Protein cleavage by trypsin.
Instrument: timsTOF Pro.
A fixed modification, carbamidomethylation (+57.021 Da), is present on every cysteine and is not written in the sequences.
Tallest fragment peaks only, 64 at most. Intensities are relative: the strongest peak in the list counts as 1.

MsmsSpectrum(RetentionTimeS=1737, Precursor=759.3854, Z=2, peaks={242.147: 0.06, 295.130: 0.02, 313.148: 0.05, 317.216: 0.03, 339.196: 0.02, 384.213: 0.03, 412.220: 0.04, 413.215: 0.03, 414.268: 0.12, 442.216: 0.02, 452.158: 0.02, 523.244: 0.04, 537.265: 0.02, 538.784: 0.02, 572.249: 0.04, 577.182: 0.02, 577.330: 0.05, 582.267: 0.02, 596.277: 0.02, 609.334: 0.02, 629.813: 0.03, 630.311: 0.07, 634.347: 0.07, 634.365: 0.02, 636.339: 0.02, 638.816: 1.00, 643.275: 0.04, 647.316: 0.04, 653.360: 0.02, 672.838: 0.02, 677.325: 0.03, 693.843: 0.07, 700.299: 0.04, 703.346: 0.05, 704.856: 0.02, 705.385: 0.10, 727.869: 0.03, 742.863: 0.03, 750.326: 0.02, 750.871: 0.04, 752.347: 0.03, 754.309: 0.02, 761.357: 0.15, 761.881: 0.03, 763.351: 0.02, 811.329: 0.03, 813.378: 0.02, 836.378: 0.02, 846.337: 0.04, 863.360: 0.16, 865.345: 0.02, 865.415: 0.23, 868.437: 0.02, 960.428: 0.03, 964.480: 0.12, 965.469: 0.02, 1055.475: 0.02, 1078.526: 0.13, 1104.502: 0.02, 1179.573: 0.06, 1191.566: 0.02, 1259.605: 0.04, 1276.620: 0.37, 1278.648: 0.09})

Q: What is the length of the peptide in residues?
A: 14 amino acid residues.

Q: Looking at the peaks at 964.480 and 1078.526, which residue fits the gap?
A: It works out to 114.046, which fits asparagine (N) (residue mass 114.043).

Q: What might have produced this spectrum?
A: IQPTNVCAGYPLGK, 0.99

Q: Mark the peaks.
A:
mz,ion
242.147,b2
313.148,int. PTN
317.216,y3
339.196,b3
414.268,y4
452.158,int. CAGY
537.265,b5-NH3
577.330,y5
629.813,y12-H2O^2
630.311,y12-NH3^2
634.347,y6
638.816,y12^2
653.360,b6
693.843,y13-H2O^2
705.385,y7
750.871,precursor-NH3^2
813.378,b7
865.415,y8
964.480,y9
1078.526,y10
1104.502,b10
1179.573,y11
1259.605,y12-NH3
1276.620,y12

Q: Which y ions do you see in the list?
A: y3, y4, y5, y6, y7, y8, y9, y10, y11 and y12.

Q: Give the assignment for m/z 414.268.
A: The signal at m/z 414.268 is annotated y4: the last 4 residues (PLGK), charge 1+.

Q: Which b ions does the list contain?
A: b2, b3, b6, b7 and b10.